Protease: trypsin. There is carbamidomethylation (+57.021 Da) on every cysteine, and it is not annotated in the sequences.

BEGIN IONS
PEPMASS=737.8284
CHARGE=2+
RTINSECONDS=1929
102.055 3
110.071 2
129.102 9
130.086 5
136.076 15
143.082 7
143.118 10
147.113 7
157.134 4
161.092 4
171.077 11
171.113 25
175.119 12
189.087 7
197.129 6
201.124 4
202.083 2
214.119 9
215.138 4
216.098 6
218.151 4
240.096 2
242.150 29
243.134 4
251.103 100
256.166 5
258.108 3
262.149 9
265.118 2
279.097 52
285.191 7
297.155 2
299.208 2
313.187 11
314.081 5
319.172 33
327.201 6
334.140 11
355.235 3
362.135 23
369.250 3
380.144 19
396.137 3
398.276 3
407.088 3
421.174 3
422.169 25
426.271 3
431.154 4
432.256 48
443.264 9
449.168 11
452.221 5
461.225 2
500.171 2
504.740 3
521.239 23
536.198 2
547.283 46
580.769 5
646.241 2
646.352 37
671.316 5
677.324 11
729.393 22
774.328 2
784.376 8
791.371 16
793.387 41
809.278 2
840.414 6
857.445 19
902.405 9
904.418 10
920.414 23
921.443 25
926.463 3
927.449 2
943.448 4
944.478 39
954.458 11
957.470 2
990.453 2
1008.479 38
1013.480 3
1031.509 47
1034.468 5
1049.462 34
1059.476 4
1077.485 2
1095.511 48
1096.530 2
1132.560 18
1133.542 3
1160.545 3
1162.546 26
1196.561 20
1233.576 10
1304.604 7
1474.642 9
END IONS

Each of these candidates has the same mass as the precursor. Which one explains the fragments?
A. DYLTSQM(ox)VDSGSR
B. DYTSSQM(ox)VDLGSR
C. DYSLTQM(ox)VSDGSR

Candidate B: DYTSSQM(ox)VDLGSR.

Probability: 99%
Peak identities:
136.076: imm Y
143.118: int. LG-CO
161.092: int. TS-CO
171.077: int. TS-H2O
171.113: int. LG
175.119: y1
189.087: int. TS
216.098: int. SQ
251.103: a2
262.149: y2
265.118: int. YT
279.097: b2
319.172: y3
362.135: b3-H2O
380.144: b3
432.256: y4
449.168: b4-H2O
452.221: y8-H2O 2+
461.225: y8 2+
504.740: y9 2+
536.198: b5-H2O
547.283: y5
646.352: y6
671.316: y12-H2O 2+
729.393: y7-CH4SO
793.387: y7
857.445: y8-CH4SO
904.418: y8-NH3
921.443: y8
944.478: y9-CH4SO
1008.479: y9
1031.509: y10-CH4SO
1095.511: y10
1132.560: y11-CH4SO
1196.561: y11
1474.642: precursor